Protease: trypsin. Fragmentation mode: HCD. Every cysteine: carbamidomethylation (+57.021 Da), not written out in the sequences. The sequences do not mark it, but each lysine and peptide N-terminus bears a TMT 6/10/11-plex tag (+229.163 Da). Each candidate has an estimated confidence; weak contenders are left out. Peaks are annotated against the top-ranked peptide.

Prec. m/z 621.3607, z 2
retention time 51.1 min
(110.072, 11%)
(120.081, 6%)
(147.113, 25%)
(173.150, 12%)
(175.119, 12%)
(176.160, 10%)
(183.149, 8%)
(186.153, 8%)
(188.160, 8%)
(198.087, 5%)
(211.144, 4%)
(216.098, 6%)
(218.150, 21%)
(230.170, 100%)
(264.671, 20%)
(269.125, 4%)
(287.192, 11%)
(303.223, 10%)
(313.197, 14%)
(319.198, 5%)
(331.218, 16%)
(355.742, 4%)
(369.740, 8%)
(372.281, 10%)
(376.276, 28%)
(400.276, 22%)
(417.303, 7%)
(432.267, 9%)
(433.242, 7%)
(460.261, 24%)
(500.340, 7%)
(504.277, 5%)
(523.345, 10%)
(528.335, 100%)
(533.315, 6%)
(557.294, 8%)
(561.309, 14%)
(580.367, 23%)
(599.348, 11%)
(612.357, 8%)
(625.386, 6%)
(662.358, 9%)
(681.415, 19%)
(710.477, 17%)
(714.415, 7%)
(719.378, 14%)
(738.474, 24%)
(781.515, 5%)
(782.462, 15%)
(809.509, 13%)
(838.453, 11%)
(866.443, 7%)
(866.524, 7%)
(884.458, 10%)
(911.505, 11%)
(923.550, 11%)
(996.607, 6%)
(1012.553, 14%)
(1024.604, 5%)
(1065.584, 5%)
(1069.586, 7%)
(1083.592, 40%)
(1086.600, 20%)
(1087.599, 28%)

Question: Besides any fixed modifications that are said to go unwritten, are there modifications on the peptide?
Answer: No reportable modification.

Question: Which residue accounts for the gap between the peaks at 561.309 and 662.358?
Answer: The residue matching the gap of 101.049 is threonine (T), residue mass 101.048.

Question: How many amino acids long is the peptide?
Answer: The peptide has 7 residues.

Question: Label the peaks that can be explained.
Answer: cleaved tag = 230.170, y1 = 376.276, b2 = 460.261, y3 = 580.367, y4 = 681.415, b1 = 331.218, y5 = 782.462, b3 = 561.309, b5 = 719.378, a6 = 838.453, y6 = 911.505, a1 = 303.223, y2 = 523.345, b4 = 662.358, a2 = 432.267, p-H2O++ = 612.357, b6 = 866.443, F immonium = 120.081, a3 = 533.315

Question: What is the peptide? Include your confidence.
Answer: TETTGFK (0.99)

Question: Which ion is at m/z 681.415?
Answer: The ion y4 accounts for m/z 681.415: the last 4 residues (TGFK), charge 1+.

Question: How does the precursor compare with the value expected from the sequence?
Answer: We calculate m/z 621.3607, so the error is 0.0 ppm.

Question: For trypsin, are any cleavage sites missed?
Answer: No missed sites.

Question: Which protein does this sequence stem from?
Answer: long-chain-fatty-acid--CoA ligase (Acsl, A0A0B4KFE4), residues 255 to 261; the same sequence is also encoded elsewhere (other genes: 2).